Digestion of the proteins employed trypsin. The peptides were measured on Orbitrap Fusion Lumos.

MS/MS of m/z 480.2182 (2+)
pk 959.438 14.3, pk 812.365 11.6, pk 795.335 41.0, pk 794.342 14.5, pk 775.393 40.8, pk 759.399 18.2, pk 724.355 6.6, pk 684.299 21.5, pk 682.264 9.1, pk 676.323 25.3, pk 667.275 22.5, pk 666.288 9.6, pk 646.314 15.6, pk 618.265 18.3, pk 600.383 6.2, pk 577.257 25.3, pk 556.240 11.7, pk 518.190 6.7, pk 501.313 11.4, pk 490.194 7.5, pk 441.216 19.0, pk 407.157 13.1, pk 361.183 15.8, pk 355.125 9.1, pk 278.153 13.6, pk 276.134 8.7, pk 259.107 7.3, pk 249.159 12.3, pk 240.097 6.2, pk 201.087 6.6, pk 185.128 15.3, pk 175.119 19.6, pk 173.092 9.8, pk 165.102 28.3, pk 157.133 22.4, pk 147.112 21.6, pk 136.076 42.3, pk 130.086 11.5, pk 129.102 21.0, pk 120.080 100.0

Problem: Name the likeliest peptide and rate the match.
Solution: FQQDYMK
Assignment confidence: 99%
Next best: none

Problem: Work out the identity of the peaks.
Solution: 120.080 is immonium F; 129.102 is y(1)-H2O; 130.086 is y(1)-NH3; 136.076 is immonium Y; 147.112 is y(1); 259.107 is b(2)-NH3; 276.134 is b(2); 278.153 is y(2); 407.157 is int. QDY; 441.216 is y(3); 556.240 is y(4); 666.288 is y(5)-H2O; 667.275 is y(5)-NH3; 684.299 is y(5); 794.342 is y(6)-H2O; 795.335 is y(6)-NH3; 812.365 is y(6)

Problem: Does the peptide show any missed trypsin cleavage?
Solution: Missed cleavages: none.

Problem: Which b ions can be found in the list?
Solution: b2.

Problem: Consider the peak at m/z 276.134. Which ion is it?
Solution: The ion observed at m/z 276.134 is b(2). It represents the first 2 residues (FQ), charge 1+.

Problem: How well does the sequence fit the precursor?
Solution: By calculation the m/z is 480.2182, which means an error of 0.0 ppm.